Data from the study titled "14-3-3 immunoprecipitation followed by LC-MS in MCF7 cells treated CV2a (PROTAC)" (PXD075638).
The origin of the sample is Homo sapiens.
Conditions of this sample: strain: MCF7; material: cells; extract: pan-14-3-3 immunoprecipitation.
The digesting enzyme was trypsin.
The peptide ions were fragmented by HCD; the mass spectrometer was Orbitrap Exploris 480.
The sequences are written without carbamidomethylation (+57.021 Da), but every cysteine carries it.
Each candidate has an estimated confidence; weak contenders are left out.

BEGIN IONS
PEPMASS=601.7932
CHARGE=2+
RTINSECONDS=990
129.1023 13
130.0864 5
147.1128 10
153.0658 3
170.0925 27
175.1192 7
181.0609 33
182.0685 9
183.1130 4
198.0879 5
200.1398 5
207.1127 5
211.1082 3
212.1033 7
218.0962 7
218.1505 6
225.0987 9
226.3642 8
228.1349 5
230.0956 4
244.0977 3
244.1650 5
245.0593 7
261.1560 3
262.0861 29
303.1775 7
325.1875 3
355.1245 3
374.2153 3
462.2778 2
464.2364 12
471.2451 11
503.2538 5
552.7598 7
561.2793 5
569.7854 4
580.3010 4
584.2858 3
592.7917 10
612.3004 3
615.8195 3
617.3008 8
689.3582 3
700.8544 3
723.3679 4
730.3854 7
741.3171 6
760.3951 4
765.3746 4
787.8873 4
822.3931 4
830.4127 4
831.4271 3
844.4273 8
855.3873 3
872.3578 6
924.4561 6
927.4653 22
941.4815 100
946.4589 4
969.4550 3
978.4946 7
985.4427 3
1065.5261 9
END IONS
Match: HSSQSVDMLAK (confidence 90%)
Modified residues: none
Molecular formula: C49H83N15O18S
Calculated mass: 1201.5761 Da
Error: -3.6 ppm
Explained intensity: 17%
Backbone bonds with an ion: 6 of 10
Ion assignments:
- y1+, 147.1128
- y2+, 218.1505
- y4+, 462.2778
- y9+, 978.4946
- y10+, 1065.5261
- b2+, 225.0987
- b7+, 741.3171
- b8+, 872.3578
- b9+, 985.4427
- y1-H2O+, 129.1023
- y1-NH3+, 130.0864
- y2-H2O+, 200.1398
- precursor-H2O++, 592.7917